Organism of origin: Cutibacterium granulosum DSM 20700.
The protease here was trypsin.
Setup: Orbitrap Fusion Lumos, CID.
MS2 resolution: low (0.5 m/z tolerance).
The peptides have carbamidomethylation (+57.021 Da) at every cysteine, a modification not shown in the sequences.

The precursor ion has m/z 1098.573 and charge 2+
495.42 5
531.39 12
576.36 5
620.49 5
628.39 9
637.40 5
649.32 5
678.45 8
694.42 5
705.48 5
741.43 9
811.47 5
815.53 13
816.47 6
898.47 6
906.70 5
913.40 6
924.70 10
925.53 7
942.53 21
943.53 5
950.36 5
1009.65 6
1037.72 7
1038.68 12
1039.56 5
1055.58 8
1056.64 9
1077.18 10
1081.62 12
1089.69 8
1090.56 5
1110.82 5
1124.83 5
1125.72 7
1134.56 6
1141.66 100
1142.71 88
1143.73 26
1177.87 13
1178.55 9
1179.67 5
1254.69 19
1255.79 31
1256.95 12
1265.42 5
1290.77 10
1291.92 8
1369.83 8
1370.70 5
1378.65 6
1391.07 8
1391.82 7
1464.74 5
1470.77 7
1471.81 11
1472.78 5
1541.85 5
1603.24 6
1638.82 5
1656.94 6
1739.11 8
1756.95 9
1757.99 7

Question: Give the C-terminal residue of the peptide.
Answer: R = arginine.

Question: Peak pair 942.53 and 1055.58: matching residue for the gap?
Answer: The gap amounts to 113.05; the matching residue is leucine or isoleucine (L/I) at residue mass 113.08.

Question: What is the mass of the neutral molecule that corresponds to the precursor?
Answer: 2195.131 Da, where the mass equals 2 times (m/z − 1.00728).

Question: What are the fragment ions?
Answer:
531.39: y5
678.45: y6 +F
815.53: y7 +H
1141.66: y10 +PND
1254.69: y11 +I
1369.83: y12 +D
1470.77: y13 +T
1541.85: y14 +A
1756.95: y16 +TN
942.53: b10
1055.58: b11 +I
1638.82: y15-NH3
637.40: b7-H2O
1037.72: b11-H2O
1038.68: b11-NH3
1089.69: prec-H2O^2
816.47: y7 13C
943.53: b10 13C
1039.56: b11-NH3 13C
1142.71: y10 13C
1370.70: y12 13C
1757.99: y16 13C

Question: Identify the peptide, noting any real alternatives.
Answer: ALIAATNATDIPNDHFAALTR [very high]

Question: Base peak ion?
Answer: What appears at m/z 1141.66 is y10, namely the last 10 residues (PNDHFAALTR), charge 1+.

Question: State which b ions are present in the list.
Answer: b10 and b11.

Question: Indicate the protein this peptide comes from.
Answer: Malate dehydrogenase (H641_08667, U1GAN0), residues 148 to 168 (not unique: other genes encoding it, 1).